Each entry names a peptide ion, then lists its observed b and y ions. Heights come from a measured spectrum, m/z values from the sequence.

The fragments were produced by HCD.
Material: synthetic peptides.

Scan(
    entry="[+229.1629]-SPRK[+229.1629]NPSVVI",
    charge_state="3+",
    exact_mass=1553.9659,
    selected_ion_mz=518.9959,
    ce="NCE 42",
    peaks=[(132.102,42,"y1"),(231.170,48,"y2"),(285.682,12,"b3^2"),(317.202,52,"b1"),(464.311,12,"b4^2"),(514.324,3,"y5"),(521.332,33,"b5^2"),(569.858,30,"b6^2"),(570.356,61,"b3"),(613.375,100,"b7^2"),(619.893,27,"y9^2"),(662.909,42,"b8^2"),(712.443,9,"b9^2")]
)

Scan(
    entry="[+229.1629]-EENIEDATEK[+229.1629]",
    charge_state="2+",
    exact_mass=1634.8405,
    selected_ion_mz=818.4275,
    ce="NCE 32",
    peaks=[(359.213,39,"b1"),(376.276,59,"y1"),(488.255,39,"b2"),(505.318,19,"y2"),(602.298,42,"b3"),(606.366,23,"y3"),(677.403,100,"y4"),(715.382,30,"b4"),(792.430,30,"y5"),(844.425,27,"b5"),(921.473,33,"y6"),(959.452,86,"b6"),(1030.489,16,"b7"),(1034.557,12,"y7"),(1131.537,12,"b8"),(1148.600,17,"y8"),(1260.579,15,"b9"),(1277.642,15,"y9")]
)

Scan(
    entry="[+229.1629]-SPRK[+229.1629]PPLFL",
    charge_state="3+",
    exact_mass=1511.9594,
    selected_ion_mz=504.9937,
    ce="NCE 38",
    peaks=[(132.102,40,"y1"),(279.170,90,"y2"),(285.682,30,"b3^2"),(317.202,60,"b1"),(464.311,80,"b4^2"),(489.307,15,"y4"),(512.837,5,"b5^2"),(561.363,10,"b6^2"),(570.356,20,"b3"),(586.360,100,"y5"),(598.889,55,"y8^2"),(617.905,40,"b7^2"),(691.440,10,"b8^2")]
)

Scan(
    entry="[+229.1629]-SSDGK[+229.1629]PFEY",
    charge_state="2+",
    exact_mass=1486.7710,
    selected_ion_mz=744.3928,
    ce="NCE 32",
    peaks=[(311.124,2,"y2"),(317.202,15,"b1"),(404.234,7,"b2"),(458.192,2,"y3"),(467.274,50,"b5^2"),(515.800,8,"b6^2"),(519.261,100,"b3"),(555.245,15,"y4"),(576.283,7,"b4"),(589.335,31,"b7^2"),(653.856,97,"b8^2"),(912.503,4,"y5"),(933.541,16,"b5"),(969.524,72,"y6"),(1084.551,6,"y7"),(1171.583,12,"y8")]
)

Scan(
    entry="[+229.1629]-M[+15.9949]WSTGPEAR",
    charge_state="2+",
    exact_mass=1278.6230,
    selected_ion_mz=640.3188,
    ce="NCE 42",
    peaks=[(175.119,55,"y1"),(246.156,100,"y2"),(377.206,8,"b1"),(472.251,6,"y4"),(529.273,24,"y5"),(563.285,2,"b2"),(630.321,9,"y6"),(650.317,2,"b3"),(717.353,10,"y7"),(751.365,1,"b4"),(808.386,4,"b5"),(903.432,13,"y8")]
)

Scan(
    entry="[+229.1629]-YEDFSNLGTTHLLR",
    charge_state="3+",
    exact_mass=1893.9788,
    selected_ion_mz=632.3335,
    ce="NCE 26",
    peaks=[(175.119,10,"y1"),(269.677,6,"y4^2"),(288.203,6,"y2"),(320.200,4,"y5^2"),(370.724,7,"y6^2"),(399.235,18,"y7^2"),(401.287,9,"y3"),(455.777,18,"y8^2"),(512.799,9,"y9^2"),(522.276,3,"b2"),(538.346,17,"y4"),(556.315,8,"y10^2"),(629.849,10,"y11^2"),(637.303,31,"b3"),(639.394,23,"y5"),(740.441,23,"y6"),(747.857,7,"b11^2"),(784.371,23,"b4"),(797.463,100,"y7"),(804.399,9,"b12^2"),(860.941,9,"b13^2"),(871.404,22,"b5"),(910.547,19,"y8"),(985.446,72,"b6"),(1024.590,6,"y9"),(1098.531,10,"b7"),(1155.552,4,"b8"),(1256.600,2,"b9")]
)

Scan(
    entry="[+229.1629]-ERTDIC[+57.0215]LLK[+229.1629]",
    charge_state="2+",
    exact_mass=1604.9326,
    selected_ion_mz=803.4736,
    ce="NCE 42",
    peaks=[(359.213,21,"b1"),(366.198,5,"b4^2"),(376.276,100,"y1"),(489.360,31,"y2"),(502.755,9,"b6^2"),(515.314,16,"b2"),(602.444,10,"y3"),(616.362,10,"b3"),(624.371,7,"y8^2"),(731.389,85,"b4"),(762.474,15,"y4"),(844.473,9,"b5"),(875.559,24,"y5"),(990.586,10,"y6"),(1091.633,7,"y7"),(1230.671,9,"b8")]
)

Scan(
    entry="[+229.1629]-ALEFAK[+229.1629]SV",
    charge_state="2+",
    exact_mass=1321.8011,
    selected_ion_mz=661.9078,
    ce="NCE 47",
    peaks=[(301.207,100,"b1"),(414.291,44,"b2"),(543.334,68,"b3"),(562.376,11,"y3"),(633.413,8,"y4"),(690.402,23,"b4"),(761.440,11,"b5"),(780.482,6,"y5"),(909.524,2,"y6"),(1022.608,1,"y7")]
)

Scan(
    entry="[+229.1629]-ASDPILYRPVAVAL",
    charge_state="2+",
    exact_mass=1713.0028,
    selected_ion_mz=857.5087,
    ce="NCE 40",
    peaks=[(132.102,2,"y1"),(203.139,4,"y2"),(301.207,20,"b1"),(302.207,1,"y3"),(388.239,13,"b2"),(503.266,100,"b3"),(569.366,3,"y6"),(573.329,4,"b8^2"),(600.319,10,"b4"),(671.390,2,"b10^2"),(706.909,3,"b11^2"),(707.409,2,"y13^2"),(713.403,25,"b5"),(725.467,2,"y7"),(756.443,1,"b12^2"),(791.961,1,"b13^2"),(826.487,17,"b6"),(888.530,5,"y8"),(989.551,4,"b7"),(1001.614,4,"y9"),(1114.698,1,"y10"),(1211.751,77,"y11"),(1326.778,1,"y12"),(1413.810,2,"y13")]
)

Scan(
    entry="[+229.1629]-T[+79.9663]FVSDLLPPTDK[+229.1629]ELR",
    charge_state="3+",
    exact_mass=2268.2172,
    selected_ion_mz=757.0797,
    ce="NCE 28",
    peaks=[(175.119,8,"y1"),(288.203,15,"y2"),(387.755,31,"y4^2"),(411.184,17,"b1"),(558.253,2,"b2"),(592.845,100,"y8^2"),(649.388,7,"y9^2"),(657.321,9,"b3"),(705.930,37,"y10^2"),(763.443,3,"y11^2"),(806.959,13,"y12^2"),(856.493,8,"y13^2"),(859.380,27,"b5"),(930.027,24,"y14^2"),(972.464,15,"b6"),(991.518,11,"b13^2"),(1048.060,4,"b14^2"),(1085.548,21,"b7"),(1087.631,7,"y7"),(1184.684,27,"y8")]
)

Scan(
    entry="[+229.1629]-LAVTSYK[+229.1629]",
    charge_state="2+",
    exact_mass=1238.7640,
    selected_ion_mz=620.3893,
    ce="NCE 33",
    peaks=[(343.254,100,"b1"),(376.276,46,"y1"),(414.291,94,"b2"),(513.360,70,"b3"),(539.339,30,"y2"),(614.407,34,"b4"),(626.371,50,"y3"),(701.440,18,"b5"),(727.419,85,"y4"),(826.487,43,"y5"),(864.503,10,"b6"),(897.524,65,"y6")]
)

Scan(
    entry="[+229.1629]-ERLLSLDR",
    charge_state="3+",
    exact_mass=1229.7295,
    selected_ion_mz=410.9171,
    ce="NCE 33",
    peaks=[(175.119,82,"y1"),(258.161,35,"b2^2"),(290.146,12,"y2"),(359.213,11,"b1"),(371.245,7,"b4^2"),(403.230,17,"y3"),(414.761,19,"b5^2"),(436.769,13,"y7^2"),(471.303,17,"b6^2"),(490.262,78,"y4"),(528.816,100,"b7^2"),(603.346,24,"y5"),(716.430,13,"y6")]
)

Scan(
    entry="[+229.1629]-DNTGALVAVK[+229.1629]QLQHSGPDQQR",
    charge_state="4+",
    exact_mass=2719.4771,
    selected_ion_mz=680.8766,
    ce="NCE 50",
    peaks=[(175.119,42,"y1"),(303.178,7,"y2"),(345.197,48,"b1"),(431.236,54,"y3"),(459.240,29,"b2"),(546.263,3,"y4"),(560.288,20,"b3"),(617.309,81,"b4"),(643.316,9,"y5"),(688.346,100,"b5"),(700.337,11,"y6"),(714.435,4,"b10^2"),(778.464,2,"b11^2"),(787.369,13,"y7"),(801.430,35,"b6"),(900.499,8,"b7"),(924.428,5,"y8"),(971.536,7,"b8"),(1070.604,2,"b9")]
)

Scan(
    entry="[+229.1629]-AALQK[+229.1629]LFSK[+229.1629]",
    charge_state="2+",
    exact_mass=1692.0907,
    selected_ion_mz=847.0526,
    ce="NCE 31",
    peaks=[(301.207,65,"b1"),(372.244,66,"b2"),(376.276,100,"y1"),(463.308,88,"y2"),(485.328,76,"b3"),(485.826,13,"b5^2"),(540.863,21,"y5^2"),(542.368,17,"b6^2"),(604.892,35,"y6^2"),(610.376,81,"y3"),(613.387,49,"b4"),(615.902,45,"b7^2"),(659.418,36,"b8^2"),(661.434,34,"y7^2"),(696.953,100,"y8^2"),(723.460,62,"y4"),(970.645,77,"b5"),(1080.718,54,"y5"),(1083.729,82,"b6"),(1208.777,75,"y6"),(1230.797,80,"b7"),(1317.829,46,"b8"),(1321.861,52,"y7"),(1392.898,61,"y8")]
)